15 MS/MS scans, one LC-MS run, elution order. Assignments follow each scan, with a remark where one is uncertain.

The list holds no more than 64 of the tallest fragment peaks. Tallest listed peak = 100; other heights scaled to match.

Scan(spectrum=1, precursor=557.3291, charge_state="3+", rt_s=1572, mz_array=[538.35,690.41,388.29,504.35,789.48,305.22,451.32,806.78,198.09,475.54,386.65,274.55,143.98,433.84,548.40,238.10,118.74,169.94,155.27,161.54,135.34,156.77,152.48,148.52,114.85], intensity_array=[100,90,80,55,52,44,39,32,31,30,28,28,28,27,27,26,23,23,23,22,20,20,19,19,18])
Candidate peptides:
1. K[TMTpro]AEGVQSQSK[TMTpro] (90%)
Elemental formula: C59[13C]14H126N16[15N]4O23
Matched intensity: 42%
Species: Mus musculus
Measured neutral mass: 1668.965 Da
Peak labels:
mz,ion
305.22,intact tag
451.32,y1
504.35,b2
538.35,y2
690.41,b4
789.48,b5

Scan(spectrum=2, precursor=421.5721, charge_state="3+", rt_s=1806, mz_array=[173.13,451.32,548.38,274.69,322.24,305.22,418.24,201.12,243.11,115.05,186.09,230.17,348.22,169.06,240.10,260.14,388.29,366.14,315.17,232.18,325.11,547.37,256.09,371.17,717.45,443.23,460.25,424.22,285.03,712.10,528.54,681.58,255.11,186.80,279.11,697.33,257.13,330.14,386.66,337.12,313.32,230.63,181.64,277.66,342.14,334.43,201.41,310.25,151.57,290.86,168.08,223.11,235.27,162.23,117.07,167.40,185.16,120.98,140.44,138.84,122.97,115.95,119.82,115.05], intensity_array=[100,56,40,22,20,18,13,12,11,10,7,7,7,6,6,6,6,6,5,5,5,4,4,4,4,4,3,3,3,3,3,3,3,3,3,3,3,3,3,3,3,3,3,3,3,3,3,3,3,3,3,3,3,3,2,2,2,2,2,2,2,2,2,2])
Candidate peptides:
1. SLGGQQGSPK[TMTpro] (98%)
Elemental formula: C47[13C]7H92N14[15N]2O18
Matched intensity: 60%
Species: Mus musculus
Measured neutral mass: 1261.694 Da
Peak labels:
mz,ion
115.05,GG internal
173.13,a2
186.09,GQ internal
201.12,b2
243.11,GGQ internal
257.13,QQ internal
274.69,y2²⁺
305.22,intact tag
315.17,b4
371.17,GGQQ internal
443.23,b5
451.32,y1
548.38,y2
697.33,b8-H2O

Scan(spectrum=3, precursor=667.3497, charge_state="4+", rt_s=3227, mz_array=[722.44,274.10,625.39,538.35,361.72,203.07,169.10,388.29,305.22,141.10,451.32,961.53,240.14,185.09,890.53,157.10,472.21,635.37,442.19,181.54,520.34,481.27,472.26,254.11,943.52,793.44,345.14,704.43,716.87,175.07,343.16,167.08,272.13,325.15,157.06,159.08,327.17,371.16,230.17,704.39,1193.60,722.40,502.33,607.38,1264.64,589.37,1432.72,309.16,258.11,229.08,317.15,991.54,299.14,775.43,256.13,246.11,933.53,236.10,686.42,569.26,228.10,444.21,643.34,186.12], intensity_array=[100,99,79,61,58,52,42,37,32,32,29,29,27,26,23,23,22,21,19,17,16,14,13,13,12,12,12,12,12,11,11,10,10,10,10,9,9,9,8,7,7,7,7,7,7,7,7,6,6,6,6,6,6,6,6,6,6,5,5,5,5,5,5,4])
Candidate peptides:
1. SDAAPAASDSK[TMTpro]PSSAEPAPSSK[TMTpro] (90%)
Elemental formula: C100[13C]14H186N26[15N]4O42
Matched intensity: 76%
Species: Mus musculus
Measured neutral mass: 2665.370 Da
Peak labels:
mz,ion
141.10,AP-CO internal
157.10,PS-CO internal
159.08,AS internal
167.08,PS-H2O internal
169.10,AP internal
175.07,a2
185.09,PS internal
203.07,b2
240.14,AAP internal
246.11,a3
254.11,PSS-H2O internal
256.13,APS internal
258.11,DAA internal
272.13,PSS internal
274.10,b3
305.22,intact tag
317.15,a4
327.17,PAAS internal
343.16,PSSA internal
345.14,b4
361.72,y4²⁺
442.19,b5
451.32,y1
472.21,PSSAE internal
520.34,y2-H2O
538.35,y2
569.26,PSSAEP internal
607.38,y3-H2O
625.39,y3
635.37,DSK[TMTpro] internal
704.43,y4-H2O
722.40,SDSK[TMTpro] internal
722.44,y4
890.53,y6

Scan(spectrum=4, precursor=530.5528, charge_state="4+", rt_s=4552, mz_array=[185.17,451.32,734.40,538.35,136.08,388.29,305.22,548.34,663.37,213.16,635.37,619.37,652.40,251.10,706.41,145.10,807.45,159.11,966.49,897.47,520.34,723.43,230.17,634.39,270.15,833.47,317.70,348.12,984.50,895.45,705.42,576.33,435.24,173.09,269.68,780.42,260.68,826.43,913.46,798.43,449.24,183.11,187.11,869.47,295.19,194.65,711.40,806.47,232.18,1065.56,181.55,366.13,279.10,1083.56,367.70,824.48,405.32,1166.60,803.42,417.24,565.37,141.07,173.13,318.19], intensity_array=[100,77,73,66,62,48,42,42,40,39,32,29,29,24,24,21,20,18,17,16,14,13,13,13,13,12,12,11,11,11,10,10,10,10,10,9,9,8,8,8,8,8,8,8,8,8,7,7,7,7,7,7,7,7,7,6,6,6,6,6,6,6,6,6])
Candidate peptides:
1. IVADK[TMTpro]DYSVTANSK[TMTpro] (90%)
Elemental formula: C81[13C]14H157N19[15N]4O30
Matched intensity: 75%
Species: Mus musculus
Measured neutral mass: 2118.182 Da
Peak labels:
mz,ion
136.08,immonium Y
145.10,TA-CO internal
159.11,SV-CO internal
173.09,TA internal
185.17,a2
187.11,SV internal
213.16,b2
251.10,YS internal
260.68,y2-H2O²⁺
269.68,y2²⁺
279.10,DY internal
305.22,intact tag
317.70,y3-H2O²⁺
318.19,y3-NH3²⁺
348.12,DYS-H2O internal
366.13,DYS internal
451.32,y1
520.34,y2-H2O
538.35,y2
548.34,DK[TMTpro] internal
619.37,ADK[TMTpro] internal
634.39,y3-H2O
635.37,y3-NH3
652.40,y3
663.37,DK[TMTpro]D internal
705.42,y4-H2O
706.41,y4-NH3
711.40,K[TMTpro]DY internal
723.43,y4
734.40,b11²⁺
798.43,K[TMTpro]DYS internal
806.47,y5-H2O
807.45,y5-NH3
824.48,y5
826.43,b13-NH3²⁺

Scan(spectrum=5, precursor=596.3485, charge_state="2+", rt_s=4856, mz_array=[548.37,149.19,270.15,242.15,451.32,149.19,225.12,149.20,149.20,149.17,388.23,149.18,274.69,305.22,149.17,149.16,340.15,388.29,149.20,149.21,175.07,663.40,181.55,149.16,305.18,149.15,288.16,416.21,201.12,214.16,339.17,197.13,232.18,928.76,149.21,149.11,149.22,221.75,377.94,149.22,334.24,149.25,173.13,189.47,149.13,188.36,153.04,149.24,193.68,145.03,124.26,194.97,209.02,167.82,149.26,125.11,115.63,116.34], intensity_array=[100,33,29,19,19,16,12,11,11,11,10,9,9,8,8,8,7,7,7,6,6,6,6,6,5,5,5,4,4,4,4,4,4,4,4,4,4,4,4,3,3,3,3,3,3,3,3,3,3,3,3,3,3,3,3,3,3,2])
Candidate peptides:
1. SSLQLDPK[TMTpro] (99%)
Elemental formula: C46[13C]7H91N11[15N]2O17
Matched intensity: 37%
Species: Mus musculus
Measured neutral mass: 1190.682 Da
Peak labels:
mz,ion
175.07,b2
270.15,b3-H2O
288.16,b3
305.22,intact tag
416.21,b4
451.32,y1
548.37,y2
663.40,y3

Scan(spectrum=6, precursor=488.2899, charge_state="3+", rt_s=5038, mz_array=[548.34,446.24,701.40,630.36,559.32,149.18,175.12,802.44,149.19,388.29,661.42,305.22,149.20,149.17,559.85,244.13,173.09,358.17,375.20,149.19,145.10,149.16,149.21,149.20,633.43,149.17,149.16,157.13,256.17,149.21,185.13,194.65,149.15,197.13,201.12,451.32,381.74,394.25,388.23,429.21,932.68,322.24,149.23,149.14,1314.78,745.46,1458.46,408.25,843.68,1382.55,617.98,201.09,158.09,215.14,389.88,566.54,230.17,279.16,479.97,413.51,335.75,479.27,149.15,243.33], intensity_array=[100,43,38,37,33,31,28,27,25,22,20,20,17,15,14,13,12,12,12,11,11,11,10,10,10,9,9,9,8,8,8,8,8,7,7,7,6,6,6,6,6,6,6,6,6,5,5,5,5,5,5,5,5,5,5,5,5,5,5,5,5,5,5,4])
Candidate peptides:
1. K[TMTpro]DITAALAAER (75%)
2. [TMTpro]-KDITAALAAER (20%)
Species: Mus musculus
Measured neutral mass: 1461.848 Da
Peak labels (first sequence):
mz,ion
145.10,TA-CO internal
157.13,AL-CO internal
158.09,y1-NH3
173.09,TA internal
175.12,y1
185.13,AL internal
197.13,IT-H2O internal
201.09,AE internal
215.14,IT internal
244.13,TAA internal
256.17,AAL internal
305.22,intact tag
358.17,y3-NH3
375.20,y3
381.74,b4²⁺
408.25,b5-H2O²⁺
429.21,y4-NH3
446.24,y4
548.34,b2
559.32,y5
630.36,y6
633.43,a3
661.42,b3
701.40,y7
802.44,y8

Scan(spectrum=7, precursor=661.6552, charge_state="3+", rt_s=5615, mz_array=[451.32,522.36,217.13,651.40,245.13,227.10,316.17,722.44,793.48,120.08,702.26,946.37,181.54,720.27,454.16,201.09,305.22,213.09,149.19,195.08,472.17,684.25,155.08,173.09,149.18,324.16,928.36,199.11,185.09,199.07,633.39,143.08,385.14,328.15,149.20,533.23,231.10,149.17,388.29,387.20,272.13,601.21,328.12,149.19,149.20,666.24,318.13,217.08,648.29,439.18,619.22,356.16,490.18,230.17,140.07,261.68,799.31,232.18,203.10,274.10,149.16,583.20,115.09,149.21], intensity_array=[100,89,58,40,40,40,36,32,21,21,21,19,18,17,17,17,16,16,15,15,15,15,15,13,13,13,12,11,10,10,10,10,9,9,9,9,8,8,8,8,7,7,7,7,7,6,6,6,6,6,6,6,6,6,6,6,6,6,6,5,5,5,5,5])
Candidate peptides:
1. ETDGSETPEPFAAEAK[TMTpro] (99%)
Elemental formula: C79[13C]7H132N18[15N]2O33
Matched intensity: 78%
Species: Mus musculus
Measured neutral mass: 1981.944 Da
Peak labels:
mz,ion
115.09,AA-CO internal
120.08,immonium F
143.08,AA internal
173.09,AE-CO internal
199.07,TD-H2O internal
199.11,TP internal
201.09,AE internal
203.10,a2
213.09,b2-H2O
217.08,TD internal
217.13,PF-CO internal
227.10,PE internal
231.10,b2
245.13,PF internal
261.68,y2²⁺
272.13,AAE internal
274.10,TDG internal
305.22,intact tag
316.17,PFA internal
318.13,a3
324.16,PEP internal
328.12,b3-H2O
328.15,ETP internal
385.14,b4-H2O
387.20,PFAA internal
451.32,y1
472.17,b5-H2O
490.18,b5
522.36,y2
601.21,b6-H2O
619.22,b6
633.39,y3-H2O
651.40,y3
702.26,b7-H2O
720.27,b7
722.44,y4
793.48,y5
799.31,b8-H2O
928.36,b9-H2O
946.37,b9

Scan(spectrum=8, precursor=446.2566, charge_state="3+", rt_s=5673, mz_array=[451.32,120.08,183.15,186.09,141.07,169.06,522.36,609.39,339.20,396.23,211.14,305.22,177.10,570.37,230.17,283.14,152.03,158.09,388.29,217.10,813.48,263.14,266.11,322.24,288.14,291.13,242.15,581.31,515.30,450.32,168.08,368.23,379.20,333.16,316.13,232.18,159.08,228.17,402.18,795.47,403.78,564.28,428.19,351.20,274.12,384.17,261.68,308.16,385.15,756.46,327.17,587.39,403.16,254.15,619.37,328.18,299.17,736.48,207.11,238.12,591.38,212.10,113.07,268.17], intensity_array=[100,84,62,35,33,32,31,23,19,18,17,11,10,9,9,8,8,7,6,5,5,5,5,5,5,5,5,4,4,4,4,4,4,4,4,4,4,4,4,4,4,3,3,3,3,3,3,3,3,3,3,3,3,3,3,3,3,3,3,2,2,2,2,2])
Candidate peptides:
1. ANPIQGFSAK[TMTpro] (99%)
Elemental formula: C54[13C]7H98N14[15N]2O17
Matched intensity: 79%
Species: Mus musculus
Measured neutral mass: 1335.748 Da
Peak labels:
mz,ion
120.08,immonium F
141.07,SA-H2O internal
158.09,a2
159.08,SA internal
168.08,b2-H2O
169.06,b2-NH3
183.15,PI-CO internal
186.09,b2
211.14,PI internal
212.10,NP internal
242.15,IQ internal
261.68,y2²⁺
266.11,b3-NH3
283.14,b3
299.17,IQG internal
305.22,intact tag
333.16,QGF internal
339.20,PIQ internal
368.23,a4
379.20,b4-NH3
396.23,b4
451.32,y1
522.36,y2
564.28,b6-NH3
581.31,b6
591.38,y3-H2O
609.39,y3
756.46,y4
795.47,y5-H2O
813.48,y5

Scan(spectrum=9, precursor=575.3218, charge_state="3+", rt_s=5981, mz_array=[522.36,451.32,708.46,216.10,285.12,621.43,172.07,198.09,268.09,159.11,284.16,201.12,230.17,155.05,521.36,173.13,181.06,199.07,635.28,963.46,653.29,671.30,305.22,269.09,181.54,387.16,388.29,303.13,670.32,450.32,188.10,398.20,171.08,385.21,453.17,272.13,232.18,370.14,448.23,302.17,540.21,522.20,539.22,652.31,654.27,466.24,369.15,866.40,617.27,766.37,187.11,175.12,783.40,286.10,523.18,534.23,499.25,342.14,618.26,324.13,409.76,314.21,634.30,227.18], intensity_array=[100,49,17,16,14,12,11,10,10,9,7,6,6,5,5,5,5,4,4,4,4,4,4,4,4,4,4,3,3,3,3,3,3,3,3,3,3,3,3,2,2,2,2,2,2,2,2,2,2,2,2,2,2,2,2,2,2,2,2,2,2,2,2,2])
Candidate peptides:
1. GNNTTSLLSQSVAK[TMTpro] (90%)
Elemental formula: C66[13C]7H127N19[15N]2O26
Matched intensity: 73%
Species: Mus musculus
Measured neutral mass: 1722.944 Da
Peak labels:
mz,ion
155.05,b2-NH3
159.11,SV-CO internal
172.07,b2
173.13,SL-CO internal
187.11,SV internal
188.10,NT-CO internal
198.09,NT-H2O internal
201.12,SL internal
216.10,NT internal
227.18,LL internal
269.09,b3-NH3
284.16,TSL-H2O internal
285.12,SQS-H2O internal
302.17,TSL internal
303.13,SQS internal
305.22,intact tag
314.21,SLL internal
369.15,b4-H2O
370.14,b4-NH3
387.16,b4
409.76,y5-H2O²⁺
451.32,y1
522.36,y2
621.43,y3
670.32,b7-H2O
671.30,b7-NH3
708.46,y4
783.40,b8-H2O

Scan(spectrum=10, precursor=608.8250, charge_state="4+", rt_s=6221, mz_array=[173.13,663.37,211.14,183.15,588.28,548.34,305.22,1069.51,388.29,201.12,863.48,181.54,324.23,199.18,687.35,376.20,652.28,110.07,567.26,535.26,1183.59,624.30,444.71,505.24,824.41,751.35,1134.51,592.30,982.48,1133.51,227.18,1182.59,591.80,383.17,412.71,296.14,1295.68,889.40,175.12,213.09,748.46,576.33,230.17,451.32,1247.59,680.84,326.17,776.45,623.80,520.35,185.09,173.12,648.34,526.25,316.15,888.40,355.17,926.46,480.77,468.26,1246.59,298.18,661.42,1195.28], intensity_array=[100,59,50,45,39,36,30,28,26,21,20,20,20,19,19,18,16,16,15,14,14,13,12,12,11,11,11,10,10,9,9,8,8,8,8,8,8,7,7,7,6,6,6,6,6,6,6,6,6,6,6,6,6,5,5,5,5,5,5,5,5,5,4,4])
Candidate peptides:
1. SLDK[TMTpro]DPLLLSGTHVM[Oxidation]EGSGR (99%)
Elemental formula: C97[13C]7H175N27[15N]2O35S
Matched intensity: 66%
Species: Mus musculus
Measured neutral mass: 2431.271 Da
Peak labels:
mz,ion
110.07,immonium H
173.13,a2
175.12,y1
201.12,b2
296.14,GTH internal
305.22,intact tag
316.15,b3
324.23,PLL internal
326.17,DPL internal
376.20,y4
383.17,SGTH internal
412.71,y8-CH4SO²⁺
444.71,y8²⁺
480.77,b6²⁺
505.24,y5
535.26,y11-CH4SO²⁺
567.26,y11²⁺
588.28,y6-CH4SO
591.80,y12-CH4SO²⁺
592.30,y12-CH4SO²⁺ isotope
623.80,y12²⁺
652.28,y6
661.42,LDK[TMTpro] internal
663.37,DK[TMTpro]D internal
687.35,y7-CH4SO
748.46,b4
751.35,y7
776.45,LDK[TMTpro]D internal
824.41,y8-CH4SO
863.48,b5
888.40,y8
982.48,y10-CH4SO
1069.51,y11-CH4SO
1133.51,y11
1134.51,y11 isotope
1182.59,y12-CH4SO
1246.59,y12
1247.59,y12 isotope
1295.68,y13-CH4SO

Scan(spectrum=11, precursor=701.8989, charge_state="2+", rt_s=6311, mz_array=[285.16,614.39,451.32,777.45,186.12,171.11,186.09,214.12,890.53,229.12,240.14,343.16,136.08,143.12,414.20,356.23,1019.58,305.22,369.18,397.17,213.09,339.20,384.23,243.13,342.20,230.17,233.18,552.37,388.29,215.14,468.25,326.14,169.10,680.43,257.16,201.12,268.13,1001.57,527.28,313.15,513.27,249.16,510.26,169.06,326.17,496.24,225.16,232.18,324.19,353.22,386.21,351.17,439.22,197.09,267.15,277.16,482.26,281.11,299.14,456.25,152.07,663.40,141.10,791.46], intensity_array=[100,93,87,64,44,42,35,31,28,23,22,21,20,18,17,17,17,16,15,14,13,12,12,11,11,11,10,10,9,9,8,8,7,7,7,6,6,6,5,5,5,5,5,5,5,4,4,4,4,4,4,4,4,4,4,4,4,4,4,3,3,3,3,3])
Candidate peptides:
1. VANVELYYK[TMTpro] (99%)
Elemental formula: C60[13C]7H104N12[15N]2O18
Matched intensity: 78%
Measured neutral mass: 1401.783 Da
Peak labels:
mz,ion
136.08,immonium Y
143.12,a2
171.11,b2
186.09,AN internal
186.12,NV-CO internal
201.12,VE-CO internal
214.12,NV internal
215.14,EL-CO internal
229.12,VE internal
243.13,EL internal
249.16,LY-CO internal
257.16,a3
267.15,b3-H2O
268.13,b3-NH3
277.16,LY internal
285.16,b3
305.22,intact tag
324.19,VEL-H2O internal
342.20,VEL internal
343.16,NVE internal
356.23,a4
384.23,b4
414.20,ANVE internal
451.32,y1
456.25,NVEL internal
496.24,b5-NH3
513.27,b5
614.39,y2
777.45,y3
890.53,y4
1001.57,y5-H2O
1019.58,y5

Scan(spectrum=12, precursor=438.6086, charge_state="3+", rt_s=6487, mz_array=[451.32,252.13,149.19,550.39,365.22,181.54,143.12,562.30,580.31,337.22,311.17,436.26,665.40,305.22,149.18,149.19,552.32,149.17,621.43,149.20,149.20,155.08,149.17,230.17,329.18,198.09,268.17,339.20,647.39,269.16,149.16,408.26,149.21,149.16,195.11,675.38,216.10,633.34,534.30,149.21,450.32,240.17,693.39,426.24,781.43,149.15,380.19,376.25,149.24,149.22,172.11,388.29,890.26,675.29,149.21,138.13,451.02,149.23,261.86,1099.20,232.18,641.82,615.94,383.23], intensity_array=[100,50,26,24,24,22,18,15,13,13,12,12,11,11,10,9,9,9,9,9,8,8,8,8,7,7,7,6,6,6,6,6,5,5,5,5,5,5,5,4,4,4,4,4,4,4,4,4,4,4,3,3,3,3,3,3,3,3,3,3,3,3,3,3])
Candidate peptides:
1. QSLPPGLAVK[TMTpro] (99%)
Elemental formula: C54[13C]7H105N13[15N]2O16
Matched intensity: 55%
Species: Mus musculus
Measured neutral mass: 1312.804 Da
Peak labels:
mz,ion
198.09,b2-H2O
216.10,b2
252.13,PPG internal
268.17,PGL internal
305.22,intact tag
311.17,b3-H2O
329.18,b3
339.20,PGLA internal
365.22,LPPG internal
426.24,b4
436.26,PPGLA internal
451.32,y1
550.39,y2
552.32,a6
562.30,b6-H2O
580.31,b6
621.43,y3
665.40,a7
675.38,b7-H2O
693.39,b7

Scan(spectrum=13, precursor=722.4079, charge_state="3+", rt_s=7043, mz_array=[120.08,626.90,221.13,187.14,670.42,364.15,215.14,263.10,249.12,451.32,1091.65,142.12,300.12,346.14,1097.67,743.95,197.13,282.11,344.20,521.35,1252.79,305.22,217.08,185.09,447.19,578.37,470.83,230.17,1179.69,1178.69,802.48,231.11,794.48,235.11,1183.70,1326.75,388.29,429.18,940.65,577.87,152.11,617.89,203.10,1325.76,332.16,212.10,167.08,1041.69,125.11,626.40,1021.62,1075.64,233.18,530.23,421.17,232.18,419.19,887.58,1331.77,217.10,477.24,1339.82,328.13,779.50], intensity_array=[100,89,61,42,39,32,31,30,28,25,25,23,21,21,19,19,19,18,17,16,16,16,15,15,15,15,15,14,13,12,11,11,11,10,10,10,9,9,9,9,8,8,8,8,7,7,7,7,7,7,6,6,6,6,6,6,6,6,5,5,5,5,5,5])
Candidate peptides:
1. LTFDTTFSPNTGK[TMTpro]K[TMTpro] (99%)
Elemental formula: C86[13C]14H159N19[15N]4O29
Matched intensity: 72%
Species: Mus musculus
Measured neutral mass: 2164.202 Da
Peak labels:
mz,ion
120.08,immonium F
167.08,SP-H2O internal
185.09,SP internal
187.14,a2
197.13,b2-H2O
203.10,TT internal
212.10,PN internal
215.14,b2
217.08,DT internal
217.10,FS-H2O internal
221.13,TF-CO internal
231.11,TF-H2O internal
235.11,FS internal
249.12,TF internal
263.10,FD internal
305.22,intact tag
332.16,FSP internal
344.20,b3-H2O
346.14,TFD-H2O internal
364.15,TFD internal
451.32,y1
470.83,y3²⁺
477.24,b4
521.35,y4²⁺
578.37,y5²⁺
617.89,y6-H2O²⁺
626.90,y6²⁺
670.42,y7²⁺
743.95,y8²⁺
794.48,y9²⁺
802.48,PNTGK[TMTpro] internal
940.65,y3
1041.69,y4
1252.79,y6
1339.82,y7

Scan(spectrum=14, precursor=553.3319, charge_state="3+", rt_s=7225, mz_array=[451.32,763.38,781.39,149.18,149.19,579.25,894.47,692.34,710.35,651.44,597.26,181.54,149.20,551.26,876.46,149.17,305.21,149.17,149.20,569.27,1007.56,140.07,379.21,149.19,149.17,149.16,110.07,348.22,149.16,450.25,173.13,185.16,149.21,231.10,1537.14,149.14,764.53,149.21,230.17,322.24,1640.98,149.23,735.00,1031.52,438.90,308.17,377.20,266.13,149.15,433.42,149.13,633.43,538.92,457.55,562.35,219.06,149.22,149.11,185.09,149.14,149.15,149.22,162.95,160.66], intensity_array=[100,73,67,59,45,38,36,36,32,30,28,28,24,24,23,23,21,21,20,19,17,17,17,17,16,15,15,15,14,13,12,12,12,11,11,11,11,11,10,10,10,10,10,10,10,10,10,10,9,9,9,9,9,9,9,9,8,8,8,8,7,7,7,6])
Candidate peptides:
1. ETTAGHLALLVTK[TMTpro] (99%)
Elemental formula: C68[13C]7H129N17[15N]2O22
Matched intensity: 49%
Species: Mus musculus
Measured neutral mass: 1656.974 Da
Peak labels:
mz,ion
110.07,immonium H
231.10,b2
266.13,AGH internal
305.21,intact tag
308.17,GHL internal
379.21,AGHL internal
451.32,y1
569.27,a6
579.25,b6-H2O
597.26,b6
633.43,y3-H2O
651.44,y3
692.34,b7-H2O
710.35,b7
763.38,b8-H2O
764.53,y4
781.39,b8
876.46,b9-H2O
894.47,b9
1007.56,b10

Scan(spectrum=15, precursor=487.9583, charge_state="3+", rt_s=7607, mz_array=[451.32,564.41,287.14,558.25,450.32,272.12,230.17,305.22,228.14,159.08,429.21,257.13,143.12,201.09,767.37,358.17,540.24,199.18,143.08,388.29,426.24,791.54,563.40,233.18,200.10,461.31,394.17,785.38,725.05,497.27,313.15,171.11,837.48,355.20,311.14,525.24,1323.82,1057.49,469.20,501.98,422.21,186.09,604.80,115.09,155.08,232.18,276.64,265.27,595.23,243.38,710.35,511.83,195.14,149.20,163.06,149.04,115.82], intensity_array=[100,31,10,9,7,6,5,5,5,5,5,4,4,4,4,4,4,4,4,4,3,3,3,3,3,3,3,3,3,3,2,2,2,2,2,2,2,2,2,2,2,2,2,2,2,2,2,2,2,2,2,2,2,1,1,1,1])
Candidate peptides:
1. TGQAAELGGLLK[TMTpro] (99%)
Elemental formula: C58[13C]7H113N15[15N]2O20
Matched intensity: 73%
Species: Mus musculus
Measured neutral mass: 1460.853 Da
Peak labels:
mz,ion
115.09,AA-CO internal
143.08,AA internal
143.12,LG-CO internal
159.08,b2
171.11,LG internal
186.09,GQ internal
200.10,QA internal
201.09,AE internal
228.14,LGG internal
257.13,GQA internal
272.12,AAE internal
287.14,b3
305.22,intact tag
358.17,b4
429.21,b5
451.32,y1
540.24,b6-H2O
558.25,b6
564.41,y2
710.35,b8-H2O
767.37,b9-H2O
785.38,b9
791.54,y5

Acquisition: The sample was obtained from Mus musculus. The study asks whether chronic fluoxetine treatment in young adulthood changes the synaptic proteome of the cerebral cortex in the Ts65Dn Down syndrome mouse model compared with euploid littermates. Male trisomic and euploid mice received fluoxetine or water from 28 to 88 days of age (4 per group), and synaptic fractions were compared by multiplexed quantitative proteomics. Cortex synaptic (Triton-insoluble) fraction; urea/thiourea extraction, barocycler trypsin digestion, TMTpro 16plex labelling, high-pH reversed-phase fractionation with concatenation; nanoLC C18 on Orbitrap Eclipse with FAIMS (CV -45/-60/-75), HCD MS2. Sample details: strain: Ts65Dn x B6C3F1 offspring; material: cerebral cortex synaptic fraction; extract: Triton-insoluble synaptic fraction. The digestion used trypsin.